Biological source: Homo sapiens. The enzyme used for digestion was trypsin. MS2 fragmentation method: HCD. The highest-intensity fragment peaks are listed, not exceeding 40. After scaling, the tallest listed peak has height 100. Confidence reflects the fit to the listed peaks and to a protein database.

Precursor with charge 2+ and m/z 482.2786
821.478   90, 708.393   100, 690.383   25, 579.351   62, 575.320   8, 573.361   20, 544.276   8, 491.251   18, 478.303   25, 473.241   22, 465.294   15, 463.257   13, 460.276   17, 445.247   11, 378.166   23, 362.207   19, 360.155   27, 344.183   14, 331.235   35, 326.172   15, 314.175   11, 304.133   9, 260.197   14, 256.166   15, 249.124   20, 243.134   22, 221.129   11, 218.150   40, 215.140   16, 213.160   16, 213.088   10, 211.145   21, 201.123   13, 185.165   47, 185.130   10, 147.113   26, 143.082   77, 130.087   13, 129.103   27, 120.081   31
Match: (carb)-VLETFLAK, probability 0.99
Modifications: carbamylation on the N-terminus; Chemical formula: C45H74N10O13; Mass error: -1.1 ppm; Organism: Homo sapiens
Labelled peaks:
  147.113 y1+
  218.150 y2+
  331.235 y3+
  478.303 y4+
  579.351 y5+
  708.393 y6+
  821.478 y7+
  143.082 b1+
  256.166 b2+
  129.103 y1-H2O+
  130.087 y1-NH3+
  201.123 y2-NH3+
  690.383 y6-H2O+
  185.130 int LA
  215.140 int LE-CO
  221.129 int TF-CO
  243.134 int LE
  249.124 int TF
  326.172 int LET-H2O
  344.183 int LET
  360.155 int ETF-H2O
  362.207 int TFL
  378.166 int ETF
  491.251 int LETF
  120.081 imm F